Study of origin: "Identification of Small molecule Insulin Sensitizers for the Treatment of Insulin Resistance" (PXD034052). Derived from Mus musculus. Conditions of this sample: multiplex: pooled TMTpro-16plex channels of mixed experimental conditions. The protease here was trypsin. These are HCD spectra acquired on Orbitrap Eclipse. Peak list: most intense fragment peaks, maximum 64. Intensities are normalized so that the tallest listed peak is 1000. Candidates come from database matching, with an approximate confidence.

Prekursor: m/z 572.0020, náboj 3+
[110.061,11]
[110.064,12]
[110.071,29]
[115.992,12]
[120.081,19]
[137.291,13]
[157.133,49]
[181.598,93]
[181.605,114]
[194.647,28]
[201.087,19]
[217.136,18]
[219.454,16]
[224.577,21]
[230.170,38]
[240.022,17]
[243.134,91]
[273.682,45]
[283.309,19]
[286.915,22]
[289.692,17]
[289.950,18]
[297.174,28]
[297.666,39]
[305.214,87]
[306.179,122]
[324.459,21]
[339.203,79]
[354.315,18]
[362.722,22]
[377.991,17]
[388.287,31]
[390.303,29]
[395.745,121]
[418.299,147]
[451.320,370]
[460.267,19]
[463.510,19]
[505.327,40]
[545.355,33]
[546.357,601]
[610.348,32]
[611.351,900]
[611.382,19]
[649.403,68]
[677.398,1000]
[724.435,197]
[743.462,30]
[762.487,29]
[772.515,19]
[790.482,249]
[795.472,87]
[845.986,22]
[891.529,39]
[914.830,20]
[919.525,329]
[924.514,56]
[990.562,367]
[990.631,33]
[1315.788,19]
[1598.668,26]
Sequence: [+304.2071]-LQMLEAIC[+57.0215]K[+304.2071]
Conf.: 0.99
Other possibilities: none in contention
Modified residues: a TMTpro tag on the N-terminus, carbamidomethylation on C8 and a TMTpro tag on K9 | Molecular formula: C63[13C]14H134N14[15N]4O20S2 | Precursor error: +1.6 ppm | Explained intensity: 79% | Cleavages seen: 8 of 8 | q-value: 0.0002 | Source protein: Xylosyl- and glucuronyltransferase LARGE1 (Large1, Q9Z1M7) | Location: 485-493 | Order not shown by the fragments: none
Identified fragments: 201.087 -> int EA, 243.134 -> int LE, 297.666 -> y2-NH3++, 305.214 -> cleaved tag, 306.179 -> y2++, 362.722 -> y3++, 390.303 -> a1, 418.299 -> b1, 451.320 -> y1, 546.357 -> b2, 611.351 -> y2, 649.403 -> a3, 677.398 -> b3, 724.435 -> y3, 762.487 -> a4, 790.482 -> b4, 795.472 -> y4, 891.529 -> a5, 919.525 -> b5, 924.514 -> y5, 990.562 -> b6